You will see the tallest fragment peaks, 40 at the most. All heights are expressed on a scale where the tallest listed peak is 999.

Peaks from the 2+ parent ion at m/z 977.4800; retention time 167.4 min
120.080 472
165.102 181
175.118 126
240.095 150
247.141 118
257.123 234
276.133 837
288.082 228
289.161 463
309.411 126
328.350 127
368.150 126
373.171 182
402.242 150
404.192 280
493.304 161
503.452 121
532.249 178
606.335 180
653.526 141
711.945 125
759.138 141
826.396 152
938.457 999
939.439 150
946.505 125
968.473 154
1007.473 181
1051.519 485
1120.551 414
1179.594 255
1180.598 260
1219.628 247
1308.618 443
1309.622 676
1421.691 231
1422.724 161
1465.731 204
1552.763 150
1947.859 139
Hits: {"FQQQLEQLNSMGFINR isolated at M+1": "75%", "FQQQLEQ(+0.98)LNSMGFINR": "10%"}
Protein match: Ubiquilin-4 (UBQLN4, Q9NRR5)
Species: Homo sapiens
Marked peaks for the leading candidate: 938.457 is y8; 276.133 is b2; 1309.622 is y11 M+1; 120.080 is imm(F); 289.161 is y2; 1308.618 is y11; 404.192 is b3; 1180.598 is y10 M+1; 1179.594 is y10; 257.123 is int. QQ; 606.335 is y5; 532.249 is b4; 968.473 is prec-NH3^2+; 402.242 is y3; 175.118 is y1

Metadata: Sample: Homo sapiens. Proteins were subjected to digestion with trypsin. Fragmentation method: HCD.